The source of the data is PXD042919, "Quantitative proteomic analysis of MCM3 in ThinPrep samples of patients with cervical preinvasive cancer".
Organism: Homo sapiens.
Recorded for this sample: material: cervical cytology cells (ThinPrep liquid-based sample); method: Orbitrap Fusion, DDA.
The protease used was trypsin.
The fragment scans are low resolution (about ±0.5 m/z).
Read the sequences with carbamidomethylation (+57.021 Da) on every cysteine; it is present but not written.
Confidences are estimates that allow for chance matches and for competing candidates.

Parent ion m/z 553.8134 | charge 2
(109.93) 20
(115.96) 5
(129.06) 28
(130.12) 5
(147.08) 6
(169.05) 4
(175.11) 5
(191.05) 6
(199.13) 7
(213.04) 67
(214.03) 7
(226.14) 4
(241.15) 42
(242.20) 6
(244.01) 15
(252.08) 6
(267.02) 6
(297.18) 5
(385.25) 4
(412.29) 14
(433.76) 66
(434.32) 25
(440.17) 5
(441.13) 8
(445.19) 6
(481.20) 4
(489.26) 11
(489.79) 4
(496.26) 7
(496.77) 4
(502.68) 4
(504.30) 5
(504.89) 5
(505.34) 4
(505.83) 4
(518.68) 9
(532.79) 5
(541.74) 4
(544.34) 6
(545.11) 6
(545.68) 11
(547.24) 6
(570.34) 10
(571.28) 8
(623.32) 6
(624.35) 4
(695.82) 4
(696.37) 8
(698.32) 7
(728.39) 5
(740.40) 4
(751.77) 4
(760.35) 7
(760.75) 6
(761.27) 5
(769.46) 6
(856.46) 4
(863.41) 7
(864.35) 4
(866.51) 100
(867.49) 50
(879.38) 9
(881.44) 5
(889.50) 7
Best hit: PE(me)PAKSAPAPK
Certainty: 90%
Mods: methylation on E2
Chemical formula: C50H83N13O15
Monoisotopic mass: 1105.6132 Da
Share of listed intensity explained: 60%
Cleavages seen: 7 of 10
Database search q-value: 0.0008
Neutral mass: 1105.612 Da
Order not fixed by the main ion series: P1-E2, A4-K5, P8-A9
Peak labels: 129.06: y(1)-H2O | 147.08: y(1) | 213.04: a(2) | 226.14: y(2)-H2O | 241.15: b(2) | 244.01: y(2) | 297.18: y(3)-H2O | 385.25: y(8)²⁺ | 412.29: y(4) | 433.76: y(9)²⁺ | 545.68: prec-NH3²⁺ | 570.34: y(6) | 624.35: b(6) | 769.46: y(8) | 863.41: b(9) | 864.35: b(9)+i | 866.51: y(9) | 867.49: y(9)+i